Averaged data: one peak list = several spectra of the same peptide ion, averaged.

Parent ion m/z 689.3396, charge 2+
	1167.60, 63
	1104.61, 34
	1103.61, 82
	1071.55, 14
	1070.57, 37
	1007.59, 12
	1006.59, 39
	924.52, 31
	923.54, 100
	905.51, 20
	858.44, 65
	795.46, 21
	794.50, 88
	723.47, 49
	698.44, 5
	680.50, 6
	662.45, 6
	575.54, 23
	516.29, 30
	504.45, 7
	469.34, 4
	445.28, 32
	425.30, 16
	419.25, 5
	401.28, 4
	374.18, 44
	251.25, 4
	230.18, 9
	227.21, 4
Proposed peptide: PLPM[Oxidation]EAALNDYK, secure, 99%
Modifications: oxidation on M4
Residues whose order the peaks leave open: P1-L2, A7-N9, D10-K12
Labelled peaks: y3+ at 425.30, y6+ at 723.47, y7+ at 794.50, y8+ at 923.54, y9+ at 1070.57, y10+ at 1167.60, y8-H2O+ at 905.51, y10-H2O++ at 575.54, a7+ at 698.44, parent-H2O++ at 680.50, y7+ iso1 at 795.46, y8+ iso1 at 924.52, y9+ iso1 at 1071.55

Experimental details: Species of origin: Zea mays. MS/MS fragmentation: HCD. MS2 resolution: low (0.5 m/z tolerance).